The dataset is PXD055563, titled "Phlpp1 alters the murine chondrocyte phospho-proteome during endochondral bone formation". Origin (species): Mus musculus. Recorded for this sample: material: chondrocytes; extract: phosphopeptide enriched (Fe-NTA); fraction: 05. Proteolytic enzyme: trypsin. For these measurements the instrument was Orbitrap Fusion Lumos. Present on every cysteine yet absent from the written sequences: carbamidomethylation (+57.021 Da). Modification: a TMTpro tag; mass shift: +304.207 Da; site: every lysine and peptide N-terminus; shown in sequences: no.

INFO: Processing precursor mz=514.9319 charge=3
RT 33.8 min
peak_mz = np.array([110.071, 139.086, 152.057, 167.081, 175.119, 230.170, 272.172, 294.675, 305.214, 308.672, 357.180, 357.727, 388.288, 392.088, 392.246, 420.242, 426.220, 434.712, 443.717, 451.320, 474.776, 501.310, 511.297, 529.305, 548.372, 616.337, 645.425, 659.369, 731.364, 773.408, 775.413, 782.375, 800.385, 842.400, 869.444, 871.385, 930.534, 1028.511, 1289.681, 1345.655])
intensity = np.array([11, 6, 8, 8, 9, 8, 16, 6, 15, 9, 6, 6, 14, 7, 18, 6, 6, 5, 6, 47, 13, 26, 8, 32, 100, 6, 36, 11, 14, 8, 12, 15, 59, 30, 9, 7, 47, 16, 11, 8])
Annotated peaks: 110.071: Imm-H | 305.214: whole tag | 308.672: b3^2 | 357.180: b4-H2O^2 | 357.727: y4-H3PO4^2 | 392.246: b1 | 451.320: y1 | 501.310: a2 | 511.297: b2-H2O | 529.305: b2 | 548.372: y2 | 616.337: b3 | 645.425: y3 | 731.364: b4 | 800.385: b5-H3PO4
Matches:
1. SHSDS[Phospho]PPK (confidence 99%)
Chemical formula: C51[13C]14H106N13[15N]4O23P | Theoretical neutral mass: 1541.7736 Da | Precursor mass error: +0.2 ppm | Explained intensity: 57% | Protein match: Serine/threonine-protein kinase Nek1 (Nek1, P51954) | Position in protein: 962-969 | Protein's organism: Mus musculus | Order not shown by the fragments: none